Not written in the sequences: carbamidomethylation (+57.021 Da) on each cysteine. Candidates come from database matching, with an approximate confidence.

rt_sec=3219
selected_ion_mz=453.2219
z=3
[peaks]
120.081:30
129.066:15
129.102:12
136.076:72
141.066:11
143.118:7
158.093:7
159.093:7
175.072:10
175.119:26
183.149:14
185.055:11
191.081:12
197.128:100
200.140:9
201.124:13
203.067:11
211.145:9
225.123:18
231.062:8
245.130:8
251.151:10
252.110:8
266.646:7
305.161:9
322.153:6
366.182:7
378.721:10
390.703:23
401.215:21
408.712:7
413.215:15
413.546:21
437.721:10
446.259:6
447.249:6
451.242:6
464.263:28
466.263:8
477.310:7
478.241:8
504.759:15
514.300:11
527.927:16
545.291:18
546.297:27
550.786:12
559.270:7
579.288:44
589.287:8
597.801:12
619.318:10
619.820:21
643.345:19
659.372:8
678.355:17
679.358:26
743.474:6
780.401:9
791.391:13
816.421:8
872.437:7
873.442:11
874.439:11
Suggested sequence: YWDLHEIPER
How sure: confident
Chemical formula: C63H88N16O18; Theoretical neutral mass: 1356.6463 Da; Error: -1.8 ppm; Intensity explained: 25%; Bond coverage: 8 of 9; Measured neutral mass: 1356.644 Da
Assigned peaks: 136.076 -> Imm-Y, 158.093 -> y1-NH3, 159.093 -> Imm-W, 175.119 -> y1, 322.153 -> a2, 390.703 -> y6^2+, 401.215 -> y3, 447.249 -> y7^2+, 504.759 -> y8^2+, 514.300 -> y4, 589.287 -> y9-NH3^2+, 597.801 -> y9^2+, 643.345 -> y5, 780.401 -> y6

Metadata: The sample was sourced from Dicentrarchus labrax. The sample: material: blood serum. Proteins were cut into peptides with trypsin. Acquisition instrument: Orbitrap Exploris 480.